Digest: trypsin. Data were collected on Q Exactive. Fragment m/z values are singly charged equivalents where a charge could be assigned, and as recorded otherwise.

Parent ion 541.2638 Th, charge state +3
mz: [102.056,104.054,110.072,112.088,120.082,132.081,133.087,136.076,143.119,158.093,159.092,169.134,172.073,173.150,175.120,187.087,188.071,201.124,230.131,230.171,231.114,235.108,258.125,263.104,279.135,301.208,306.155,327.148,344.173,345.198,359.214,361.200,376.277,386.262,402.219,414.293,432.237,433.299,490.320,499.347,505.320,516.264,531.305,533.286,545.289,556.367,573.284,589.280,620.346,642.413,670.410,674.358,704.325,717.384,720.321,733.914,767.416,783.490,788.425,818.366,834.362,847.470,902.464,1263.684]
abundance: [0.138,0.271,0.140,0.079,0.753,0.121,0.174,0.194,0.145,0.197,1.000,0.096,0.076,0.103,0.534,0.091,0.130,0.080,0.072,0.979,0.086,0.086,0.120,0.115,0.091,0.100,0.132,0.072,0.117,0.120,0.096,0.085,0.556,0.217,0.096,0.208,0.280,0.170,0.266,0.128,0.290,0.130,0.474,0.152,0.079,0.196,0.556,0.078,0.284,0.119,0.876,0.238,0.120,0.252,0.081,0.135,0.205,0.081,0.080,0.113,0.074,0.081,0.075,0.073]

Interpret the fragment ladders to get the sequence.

Precursor m/z 541.2638, charge 3+, neutral mass 1620.770 Da.

y ladder as read from the C-terminus, with water plus a proton (19.018) as the base:
y1 175.120: +156.102 = R
y2 361.200: +186.080 = W
y3 432.237: +71.037 = A
y4 531.305: +99.068 = V
y5 717.384: +186.079 = W
y6 788.425: +71.041 = A
y7 902.464: +114.039 = N
MH+ - last y ion: 719.31 = residues not identified by this step

b fragments, read from the N-terminus, starting with one proton (1.007):
b1 345.198: +344.191 = D with the terminal +229.16
b2 402.219: +57.021 = G
b3 516.264: +114.045 = N
b4 573.284: +57.020 = G
b5 720.321: +147.037 = M(+15.99)
b6 834.362: +114.041 = N

The peptide assignment is (tmt)-DGNGM(ox)NAWVAWR, for which the calculated mass is 1620.767 Da.

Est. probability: 0.99
Fragment assignments:
| m/z | ion |
|---|---|
| 104.05 | immonium M |
| 112.09 | immonium R-NH3 |
| 158.09 | y1-NH3 |
| 159.09 | immonium W |
| 175.12 | y1 |
| 230.17 | intact tag |
| 344.17 | y2-NH3 |
| 345.20 | b1 |
| 361.20 | y2 |
| 402.22 | b2 |
| 432.24 | y3 |
| 516.26 | b3 |
| 531.31 | y4 |
| 545.29 | a4 |
| 573.28 | b4 |
| 717.38 | y5 |
| 720.32 | b5 |
| 788.43 | y6 |
| 834.36 | b6 |
| 902.46 | y7 |